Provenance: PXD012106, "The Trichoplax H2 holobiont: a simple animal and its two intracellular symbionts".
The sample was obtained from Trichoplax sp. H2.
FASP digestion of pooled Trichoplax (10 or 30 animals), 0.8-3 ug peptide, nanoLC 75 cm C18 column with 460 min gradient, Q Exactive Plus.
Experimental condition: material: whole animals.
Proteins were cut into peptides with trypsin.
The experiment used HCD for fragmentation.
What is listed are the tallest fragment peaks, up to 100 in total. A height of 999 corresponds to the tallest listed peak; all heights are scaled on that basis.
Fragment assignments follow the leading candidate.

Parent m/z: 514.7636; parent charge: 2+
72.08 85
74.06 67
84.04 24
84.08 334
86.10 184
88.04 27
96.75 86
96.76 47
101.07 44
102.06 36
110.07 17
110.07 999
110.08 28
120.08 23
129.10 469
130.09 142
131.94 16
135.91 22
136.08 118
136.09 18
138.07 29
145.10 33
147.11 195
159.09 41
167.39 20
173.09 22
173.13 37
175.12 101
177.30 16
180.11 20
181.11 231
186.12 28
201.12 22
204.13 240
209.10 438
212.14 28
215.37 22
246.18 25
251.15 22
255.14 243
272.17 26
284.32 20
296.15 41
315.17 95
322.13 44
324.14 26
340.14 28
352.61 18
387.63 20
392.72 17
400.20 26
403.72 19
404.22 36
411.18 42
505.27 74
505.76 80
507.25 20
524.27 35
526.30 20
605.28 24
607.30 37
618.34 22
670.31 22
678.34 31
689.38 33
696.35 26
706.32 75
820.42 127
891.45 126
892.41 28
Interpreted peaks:
- 74.06: imm. T
- 84.04: imm. E-H2O
- 84.08: imm. K-NH3
- 86.10: imm. L/I
- 102.06: imm. E
- 110.07: imm. H
- 129.10: y1-H2O+
- 130.09: y1-NH3+
- 145.10: int. TA-CO
- 147.11: y1+
- 173.09: int. TA
- 181.11: a2+
- 186.12: y2-H2O+
- 204.13: y2+
- 209.10: b2+
- 315.17: y3-H2O+
- 322.13: b3-H2O+
- 340.14: b3+
- 404.22: y4+
- 411.18: b4+
- 505.27: y5+
- 505.76: precursor-H2O++
- 524.27: b5+
- 607.30: b6-H2O+
- 618.34: y6+
- 678.34: b7-H2O+
- 689.38: y7+
- 696.35: b7+
- 820.42: y8+
- 891.45: y9+
Interpretation: HAMALTAEGK (confident)
Elemental formula: C43H73N13O14S | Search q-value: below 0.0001 | Protein: RCC1-like domain-containing protein (TRIADDRAFT_64264, B3S7X0)